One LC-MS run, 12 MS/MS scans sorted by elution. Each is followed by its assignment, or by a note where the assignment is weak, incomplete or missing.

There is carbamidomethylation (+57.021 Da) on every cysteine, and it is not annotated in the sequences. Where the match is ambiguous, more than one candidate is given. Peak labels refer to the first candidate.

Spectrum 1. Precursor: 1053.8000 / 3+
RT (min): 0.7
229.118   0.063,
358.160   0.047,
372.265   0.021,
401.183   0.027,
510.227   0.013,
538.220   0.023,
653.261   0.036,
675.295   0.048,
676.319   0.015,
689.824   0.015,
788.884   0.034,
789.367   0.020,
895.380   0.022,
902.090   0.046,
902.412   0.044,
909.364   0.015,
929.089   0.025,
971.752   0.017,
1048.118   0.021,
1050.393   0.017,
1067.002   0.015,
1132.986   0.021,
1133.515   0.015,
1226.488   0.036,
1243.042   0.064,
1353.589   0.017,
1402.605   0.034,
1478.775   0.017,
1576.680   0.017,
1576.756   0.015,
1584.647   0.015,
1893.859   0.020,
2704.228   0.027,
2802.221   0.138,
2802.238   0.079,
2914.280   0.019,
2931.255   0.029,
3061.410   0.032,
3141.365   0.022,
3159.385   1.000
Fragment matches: 372.265 -> y3, 676.319 -> y5, 689.824 -> y12^2, 1576.756 -> y14, 788.884 -> y14^2, 1893.859 -> y17, 1132.986 -> y20^2, 1243.042 -> y22^2, 2802.221 -> y25, 2931.255 -> y26, 229.118 -> b2, 358.160 -> b3, 675.295 -> b6, 895.380 -> b8, 1478.775 -> y14-98, 2704.228 -> y25-98, 2914.280 -> y26-17, 1048.118 -> prec-17^3, 3159.385 -> prec
Peptide call: VEEPGYGYDQQTSEPTSLESGTQHS(+79.97)PKK 85% or another sequence or form 15%

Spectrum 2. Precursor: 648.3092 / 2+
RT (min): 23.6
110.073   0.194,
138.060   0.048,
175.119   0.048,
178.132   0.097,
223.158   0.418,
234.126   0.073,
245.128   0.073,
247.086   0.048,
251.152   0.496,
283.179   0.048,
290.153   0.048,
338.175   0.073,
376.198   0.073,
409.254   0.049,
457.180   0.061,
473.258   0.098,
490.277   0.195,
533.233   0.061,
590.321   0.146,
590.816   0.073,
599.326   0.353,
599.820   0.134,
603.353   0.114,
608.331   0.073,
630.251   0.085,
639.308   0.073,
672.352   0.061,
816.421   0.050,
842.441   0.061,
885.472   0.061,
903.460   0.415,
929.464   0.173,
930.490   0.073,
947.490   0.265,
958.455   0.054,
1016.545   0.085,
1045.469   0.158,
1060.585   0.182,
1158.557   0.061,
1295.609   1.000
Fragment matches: 175.119 -> y1, 490.277 -> y4, 603.353 -> y5, 958.455 -> y8, 1045.469 -> y9, 1158.557 -> y10, 251.152 -> b2, 376.198 -> y3-17, 473.258 -> y4-17, 947.490 -> y9-98, 1060.585 -> y10-98, 223.158 -> a2, 599.326 -> prec-98^2, 639.308 -> prec-18^2, 1295.609 -> prec, 245.128 -> internal PF, 110.073 -> imm H
Peptide call: HLSS(+79.97)TSLPFAR 30% or HLSSTS(+79.97)LPFAR 30% or HLSST(+79.97)SLPFAR 20% or HLS(+79.97)STSLPFAR 15%
The peaks do not settle the modification site.

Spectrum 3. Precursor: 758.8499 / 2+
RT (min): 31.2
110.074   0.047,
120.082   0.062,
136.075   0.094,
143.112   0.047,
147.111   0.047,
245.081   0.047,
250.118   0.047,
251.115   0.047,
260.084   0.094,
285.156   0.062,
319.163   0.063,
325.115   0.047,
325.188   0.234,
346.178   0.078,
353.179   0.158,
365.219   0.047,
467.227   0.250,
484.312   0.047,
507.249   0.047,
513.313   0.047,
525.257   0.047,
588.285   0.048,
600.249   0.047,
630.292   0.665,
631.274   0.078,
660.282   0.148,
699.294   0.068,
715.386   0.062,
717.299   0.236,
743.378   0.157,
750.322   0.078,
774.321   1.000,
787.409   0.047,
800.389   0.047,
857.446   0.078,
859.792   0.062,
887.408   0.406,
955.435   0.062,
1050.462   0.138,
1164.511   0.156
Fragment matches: 147.111 -> y1, 319.163 -> y3, 660.282 -> y6, 717.299 -> y7, 774.321 -> y8, 887.408 -> y9, 1050.462 -> y10, 1164.511 -> y11, 353.179 -> b4, 467.227 -> b5, 630.292 -> b6, 743.378 -> b7, 800.389 -> b8, 699.294 -> y7-18, 325.188 -> a4, 750.322 -> prec-17^2, 285.156 -> internal GIN, 136.075 -> imm Y
Peptide call: (-17.03)-QAGINYIGGPEDGDK 50% or (-17.03)-QAGINYLGGPEDGDK 50%
Leucine and isoleucine cannot be told apart here.

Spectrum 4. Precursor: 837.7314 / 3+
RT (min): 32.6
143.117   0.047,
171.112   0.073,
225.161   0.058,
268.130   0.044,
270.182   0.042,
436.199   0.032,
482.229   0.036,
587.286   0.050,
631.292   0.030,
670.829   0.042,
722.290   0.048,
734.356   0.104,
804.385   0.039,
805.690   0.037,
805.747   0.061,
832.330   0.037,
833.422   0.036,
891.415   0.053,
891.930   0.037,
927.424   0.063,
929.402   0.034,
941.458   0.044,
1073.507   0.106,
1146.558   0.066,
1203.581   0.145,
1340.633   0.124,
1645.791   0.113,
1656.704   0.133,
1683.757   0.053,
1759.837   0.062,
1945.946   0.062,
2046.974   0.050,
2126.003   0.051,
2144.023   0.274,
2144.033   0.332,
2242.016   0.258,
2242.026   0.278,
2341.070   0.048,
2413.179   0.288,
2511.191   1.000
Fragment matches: 832.330 -> y7, 929.402 -> y17^2, 2242.016 -> y21, 2341.070 -> y22, 171.112 -> b2, 270.182 -> b3, 587.286 -> y6-98, 734.356 -> y7-98, 833.422 -> y8-98, 1146.558 -> y11-98, 1203.581 -> y12-98, 1340.633 -> y13-98, 670.829 -> y13-98^2, 1645.791 -> y16-98, 1759.837 -> y17-98, 1945.946 -> y19-98, 2046.974 -> y20-98, 2144.023 -> y21-98, 143.117 -> a2
Peptide call: GLVPTSVNPAHHGPSEVFGS(+79.97)QASR 50% or GLVPTSVNPAHHGPSEVFGSQAS(+79.97)R 50%
The peaks do not settle the modification site.

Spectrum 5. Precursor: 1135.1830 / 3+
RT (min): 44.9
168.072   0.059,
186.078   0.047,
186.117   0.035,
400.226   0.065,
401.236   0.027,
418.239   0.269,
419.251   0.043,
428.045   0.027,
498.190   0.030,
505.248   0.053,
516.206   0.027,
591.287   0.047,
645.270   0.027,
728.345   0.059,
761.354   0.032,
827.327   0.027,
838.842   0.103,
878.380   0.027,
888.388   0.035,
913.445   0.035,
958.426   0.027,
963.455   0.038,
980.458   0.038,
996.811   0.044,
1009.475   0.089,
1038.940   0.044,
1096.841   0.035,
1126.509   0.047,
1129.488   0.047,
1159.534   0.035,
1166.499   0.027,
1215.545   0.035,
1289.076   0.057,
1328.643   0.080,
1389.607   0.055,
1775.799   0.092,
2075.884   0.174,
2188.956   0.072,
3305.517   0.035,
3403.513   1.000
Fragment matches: 591.287 -> y6, 728.345 -> y7, 1009.475 -> y10, 505.248 -> y10^2, 838.842 -> y17^2, 2075.884 -> y21, 2188.956 -> y22, 1289.076 -> y25^2, 1389.607 -> y27^2, 1215.545 -> b11, 1328.643 -> b12, 1129.488 -> prec-17^3, 3403.513 -> prec
Peptide call: NVDSPLNSM(+15.99)IQLPSSQPTSGASS(+79.97)PPSHGSGQSR 55% or NVDSPLNSM(+15.99)IQLPSSQPTS(+79.97)GASSPPSHGSGQSR 15% or NVDSPLNSM(+15.99)IQLPSSQPTSGAS(+79.97)SPPSHGSGQSR 10% or NVDSPLNSM(+15.99)IQLPSSQPT(+79.97)SGASSPPSHGSGQSR 5% or another sequence or form 15%
The peaks do not settle the modification site.

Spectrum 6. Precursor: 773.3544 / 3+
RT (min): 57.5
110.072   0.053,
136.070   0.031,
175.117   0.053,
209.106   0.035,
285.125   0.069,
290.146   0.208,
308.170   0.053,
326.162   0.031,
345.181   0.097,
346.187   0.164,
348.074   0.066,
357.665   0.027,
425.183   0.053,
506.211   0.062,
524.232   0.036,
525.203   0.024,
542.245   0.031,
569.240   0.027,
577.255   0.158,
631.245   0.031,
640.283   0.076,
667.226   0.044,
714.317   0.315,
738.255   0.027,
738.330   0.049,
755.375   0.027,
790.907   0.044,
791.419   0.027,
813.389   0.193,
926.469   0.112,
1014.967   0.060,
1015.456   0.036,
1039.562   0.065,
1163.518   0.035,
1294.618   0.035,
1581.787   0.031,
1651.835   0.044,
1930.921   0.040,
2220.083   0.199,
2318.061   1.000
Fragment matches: 175.117 -> y1, 290.146 -> y2, 506.211 -> y4, 577.255 -> y5, 714.317 -> y6, 357.665 -> y6^2, 813.389 -> y7, 926.469 -> y8, 1039.562 -> y9, 790.907 -> y14^2, 1651.835 -> y15, 667.226 -> b5, 738.255 -> b6, 525.203 -> b9^2, 1014.967 -> b18^2, 285.125 -> b3-98, 569.240 -> b5-98, 640.283 -> b6-98, 631.245 -> b11-18^2, 1294.618 -> b12-98, 1930.921 -> b18-98, 2318.061 -> prec, 308.170 -> internal VHA, 542.245 -> internal PVDET, 110.072 -> imm H
Peptide call: S(+79.97)QSFHAPVDETLIVHATDDR 60% or SQS(+79.97)FHAPVDETLIVHATDDR 40%
The peaks do not settle the modification site.

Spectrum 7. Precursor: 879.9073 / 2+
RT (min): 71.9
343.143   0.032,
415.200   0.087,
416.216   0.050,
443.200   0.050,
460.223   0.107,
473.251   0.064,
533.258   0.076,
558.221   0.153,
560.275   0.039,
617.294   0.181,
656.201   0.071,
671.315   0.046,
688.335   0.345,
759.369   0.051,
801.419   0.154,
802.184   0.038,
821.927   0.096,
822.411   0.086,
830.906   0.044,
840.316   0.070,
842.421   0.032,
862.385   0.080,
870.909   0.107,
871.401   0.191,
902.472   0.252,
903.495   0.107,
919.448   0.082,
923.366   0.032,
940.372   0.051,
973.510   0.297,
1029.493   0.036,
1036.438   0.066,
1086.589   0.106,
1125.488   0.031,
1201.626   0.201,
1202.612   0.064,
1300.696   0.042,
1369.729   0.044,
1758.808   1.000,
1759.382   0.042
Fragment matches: 473.251 -> y5, 560.275 -> y6, 617.294 -> y7, 688.335 -> y8, 801.419 -> y9, 902.472 -> y10, 973.510 -> y11, 1086.589 -> y12, 1201.626 -> y13, 1300.696 -> y14, 671.315 -> y8-17, 1369.729 -> y15-98, 460.223 -> b4-98, 656.201 -> b5-17, 759.369 -> b7-98, 840.316 -> b7-17, 940.372 -> b8-18, 1125.488 -> b10-17, 830.906 -> prec-98^2, 870.909 -> prec-18^2, 871.401 -> prec-17^2, 1758.808 -> prec
Peptide call: QYS(+79.97)VDLATIAGSGPSGR 98%

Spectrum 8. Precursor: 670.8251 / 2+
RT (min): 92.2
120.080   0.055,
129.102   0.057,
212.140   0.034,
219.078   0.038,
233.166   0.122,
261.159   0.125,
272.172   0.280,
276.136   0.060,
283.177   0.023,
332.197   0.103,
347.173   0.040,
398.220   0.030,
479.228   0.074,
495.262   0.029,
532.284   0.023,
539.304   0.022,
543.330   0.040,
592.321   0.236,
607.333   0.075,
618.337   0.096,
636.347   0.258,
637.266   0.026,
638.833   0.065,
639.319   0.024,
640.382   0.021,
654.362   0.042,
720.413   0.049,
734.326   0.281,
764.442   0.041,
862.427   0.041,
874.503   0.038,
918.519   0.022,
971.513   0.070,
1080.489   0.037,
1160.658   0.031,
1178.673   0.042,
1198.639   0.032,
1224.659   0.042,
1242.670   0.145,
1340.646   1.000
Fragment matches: 272.172 -> y2, 637.266 -> y5, 734.326 -> y6, 862.427 -> y7, 1080.489 -> y9, 261.159 -> b2, 332.197 -> b3, 479.228 -> b4, 607.333 -> b5, 539.304 -> y5-98, 636.347 -> y6-98, 764.442 -> y7-98, 543.330 -> b5-64, 640.382 -> b6-64, 971.513 -> b9-98, 233.166 -> a2, 1340.646 -> prec, 219.078 -> internal AM(+15.99), 276.136 -> internal M(+15.99)K, 347.173 -> internal AM(+15.99)K, 120.080 -> imm F
Peptide call: FLAM(+15.99)KPPTS(+79.97)PR 95%

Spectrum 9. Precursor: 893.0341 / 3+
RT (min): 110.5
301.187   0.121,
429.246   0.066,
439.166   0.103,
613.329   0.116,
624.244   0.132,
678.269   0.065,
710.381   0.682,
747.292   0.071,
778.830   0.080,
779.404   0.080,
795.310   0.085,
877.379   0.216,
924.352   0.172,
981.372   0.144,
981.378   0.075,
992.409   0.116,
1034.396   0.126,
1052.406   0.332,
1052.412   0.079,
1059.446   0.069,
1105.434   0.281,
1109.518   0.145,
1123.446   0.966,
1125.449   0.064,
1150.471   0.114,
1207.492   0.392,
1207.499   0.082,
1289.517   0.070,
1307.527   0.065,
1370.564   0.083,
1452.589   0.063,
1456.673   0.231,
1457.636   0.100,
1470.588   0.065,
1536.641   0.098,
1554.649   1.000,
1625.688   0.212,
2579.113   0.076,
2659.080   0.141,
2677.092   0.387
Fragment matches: 301.187 -> y3, 429.246 -> y5, 613.329 -> y7, 710.381 -> y8, 877.379 -> y9, 992.409 -> y10, 1150.471 -> y12, 1207.499 -> y13, 1370.564 -> y14, 1554.649 -> y16, 1625.688 -> y17, 439.166 -> b3, 624.244 -> b6, 795.310 -> b9, 924.352 -> b10, 981.372 -> b11, 1052.412 -> b12, 1123.446 -> b13, 1307.527 -> b15, 1470.588 -> b16, 779.404 -> y9-98, 1109.518 -> y13-98, 1456.673 -> y16-98, 1536.641 -> y16-18, 1034.396 -> b12-18, 1059.446 -> b13-64, 1105.434 -> b13-18, 1289.517 -> b15-18, 1452.589 -> b16-18, 2677.092 -> prec
Peptide call: M(+15.99)YQGGAGGGEGAAPSYGGTDS(+79.97)PPSGAGPK 99%

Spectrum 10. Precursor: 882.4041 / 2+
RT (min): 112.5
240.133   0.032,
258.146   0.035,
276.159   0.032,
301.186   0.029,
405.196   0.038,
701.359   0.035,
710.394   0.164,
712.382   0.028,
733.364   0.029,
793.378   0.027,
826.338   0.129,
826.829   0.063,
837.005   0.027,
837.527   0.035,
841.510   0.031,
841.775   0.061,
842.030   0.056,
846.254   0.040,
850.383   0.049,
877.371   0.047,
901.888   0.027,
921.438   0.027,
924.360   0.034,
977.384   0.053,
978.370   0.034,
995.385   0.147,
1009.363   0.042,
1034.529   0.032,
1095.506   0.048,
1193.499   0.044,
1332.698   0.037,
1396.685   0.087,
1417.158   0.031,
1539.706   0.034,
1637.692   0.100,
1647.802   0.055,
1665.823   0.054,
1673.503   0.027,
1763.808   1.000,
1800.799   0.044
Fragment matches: 276.159 -> y2, 405.196 -> y3, 793.378 -> y6, 921.438 -> y7, 1034.529 -> y8, 1396.685 -> y12, 258.146 -> y2-18, 1332.698 -> y12-64, 733.364 -> y13-98^2, 1763.808 -> prec
Peptide call: LSS(+79.97)PGAHLQIQM(+15.99)EEK 85% or another sequence or form 15%

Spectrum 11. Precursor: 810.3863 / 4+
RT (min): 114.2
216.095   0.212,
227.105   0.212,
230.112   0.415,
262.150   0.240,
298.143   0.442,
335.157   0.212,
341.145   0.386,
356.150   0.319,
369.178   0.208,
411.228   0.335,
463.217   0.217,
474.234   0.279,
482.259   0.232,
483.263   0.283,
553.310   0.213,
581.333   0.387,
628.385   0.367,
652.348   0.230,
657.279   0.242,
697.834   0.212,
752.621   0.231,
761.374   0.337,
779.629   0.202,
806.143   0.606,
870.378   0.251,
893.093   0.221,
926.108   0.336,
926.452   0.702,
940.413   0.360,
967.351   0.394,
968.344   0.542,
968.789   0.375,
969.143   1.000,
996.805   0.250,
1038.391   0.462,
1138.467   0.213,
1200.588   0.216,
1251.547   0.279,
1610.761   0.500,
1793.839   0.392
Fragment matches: 335.157 -> y3, 463.217 -> y4, 628.385 -> b6, 1200.588 -> b12, 697.834 -> b14^2, 1793.839 -> b18, 893.093 -> b27^3, 926.108 -> b28^3, 968.789 -> b29^3, 216.095 -> y2-18, 806.143 -> prec-17^4
Peptide call: RSSLLAAEGEGEGHVDGQGKPEEATNGVQTQS 60% or another sequence or form 40%

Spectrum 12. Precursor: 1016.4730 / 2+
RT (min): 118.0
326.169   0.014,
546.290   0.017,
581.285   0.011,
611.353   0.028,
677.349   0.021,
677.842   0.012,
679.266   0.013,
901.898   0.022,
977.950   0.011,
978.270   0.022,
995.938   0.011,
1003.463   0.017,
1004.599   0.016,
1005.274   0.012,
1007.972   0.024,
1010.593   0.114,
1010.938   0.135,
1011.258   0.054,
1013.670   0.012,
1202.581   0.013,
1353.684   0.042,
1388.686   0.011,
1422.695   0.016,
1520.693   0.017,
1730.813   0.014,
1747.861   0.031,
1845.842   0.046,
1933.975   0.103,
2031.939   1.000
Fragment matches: 546.290 -> y5, 1003.463 -> y10, 1353.684 -> y13, 677.349 -> y13^2, 1520.693 -> y14, 1845.842 -> y17, 679.266 -> b6, 1422.695 -> y14-98, 1747.861 -> y17-98, 581.285 -> b6-98, 1388.686 -> b14-98, 1007.972 -> prec-17^2, 2031.939 -> prec
Peptide call: SVPLDS(+79.97)PPRPSSADVNGEK 90%

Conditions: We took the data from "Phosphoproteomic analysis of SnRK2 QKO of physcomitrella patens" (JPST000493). Proteins were subjected to digestion with trypsin. Instrument = TripleTOF 5600.